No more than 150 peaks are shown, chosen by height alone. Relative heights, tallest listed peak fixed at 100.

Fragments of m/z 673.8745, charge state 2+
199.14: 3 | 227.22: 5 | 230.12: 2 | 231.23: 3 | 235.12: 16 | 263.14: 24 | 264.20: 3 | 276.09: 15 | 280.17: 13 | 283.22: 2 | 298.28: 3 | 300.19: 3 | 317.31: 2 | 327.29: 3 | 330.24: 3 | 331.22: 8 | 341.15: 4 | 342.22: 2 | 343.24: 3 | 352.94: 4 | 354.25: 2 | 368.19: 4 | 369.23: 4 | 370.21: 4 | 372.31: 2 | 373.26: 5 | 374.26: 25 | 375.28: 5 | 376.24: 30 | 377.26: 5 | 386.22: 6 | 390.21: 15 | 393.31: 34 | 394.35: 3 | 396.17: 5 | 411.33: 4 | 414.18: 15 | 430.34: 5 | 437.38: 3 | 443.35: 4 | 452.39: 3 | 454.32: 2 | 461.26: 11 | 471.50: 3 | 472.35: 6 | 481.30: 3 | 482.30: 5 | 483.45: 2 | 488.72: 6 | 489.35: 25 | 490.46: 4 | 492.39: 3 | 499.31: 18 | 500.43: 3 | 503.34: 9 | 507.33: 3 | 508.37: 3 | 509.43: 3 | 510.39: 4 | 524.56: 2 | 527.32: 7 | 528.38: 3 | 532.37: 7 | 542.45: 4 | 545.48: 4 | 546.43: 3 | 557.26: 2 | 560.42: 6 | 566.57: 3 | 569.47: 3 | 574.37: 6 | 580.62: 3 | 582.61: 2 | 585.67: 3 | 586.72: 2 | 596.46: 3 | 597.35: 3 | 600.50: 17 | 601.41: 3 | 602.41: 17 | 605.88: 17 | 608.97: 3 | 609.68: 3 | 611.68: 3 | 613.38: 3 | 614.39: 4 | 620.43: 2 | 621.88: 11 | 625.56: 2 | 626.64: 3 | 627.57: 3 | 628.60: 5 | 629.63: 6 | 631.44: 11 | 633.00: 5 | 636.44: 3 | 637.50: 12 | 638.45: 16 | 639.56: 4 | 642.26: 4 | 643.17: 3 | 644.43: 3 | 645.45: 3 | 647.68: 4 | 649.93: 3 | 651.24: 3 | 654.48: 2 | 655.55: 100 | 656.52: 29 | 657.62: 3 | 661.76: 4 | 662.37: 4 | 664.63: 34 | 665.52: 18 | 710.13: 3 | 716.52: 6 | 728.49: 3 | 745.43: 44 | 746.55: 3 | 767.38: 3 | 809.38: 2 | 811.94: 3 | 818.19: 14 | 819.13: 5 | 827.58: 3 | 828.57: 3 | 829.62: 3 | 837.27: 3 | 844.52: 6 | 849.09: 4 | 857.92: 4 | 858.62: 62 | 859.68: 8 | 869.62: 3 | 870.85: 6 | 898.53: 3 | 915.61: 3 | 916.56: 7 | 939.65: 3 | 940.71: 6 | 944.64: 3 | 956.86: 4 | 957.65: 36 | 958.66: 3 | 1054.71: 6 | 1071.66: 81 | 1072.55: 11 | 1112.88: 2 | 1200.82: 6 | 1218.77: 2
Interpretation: FKNVINQINEK (0.50); or FKNVINQLNEK (0.50)
The I/L forms fit the peaks equally well.
Observed mass: 1345.734 Da
Peak labels (best match): {"503.34": "y4", "631.44": "y5", "745.43": "y6", "858.62": "y7", "1071.66": "y9", "600.50": "y10²⁺", "489.35": "b4", "602.41": "b5", "716.52": "b6", "844.52": "b7", "613.38": "y5-H2O", "614.39": "y5-NH3", "472.35": "b4-NH3", "461.26": "a4", "276.09": "y2 or b2", "390.21": "y3 or b3", "957.65": "y8 or b8", "664.63": "parent-H2O²⁺", "490.46": "b4 13C", "746.55": "y6 13C", "859.68": "y7 13C", "1072.55": "y9 13C"}

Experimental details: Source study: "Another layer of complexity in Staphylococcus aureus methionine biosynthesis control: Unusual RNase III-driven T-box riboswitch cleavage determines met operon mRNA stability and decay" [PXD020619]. The sample originates from Staphylococcus aureus subsp. aureus str. Newman. Proteolytic enzyme: trypsin. Fragmentation | CID. Fragment masses are of low resolution, good to about 0.5 m/z.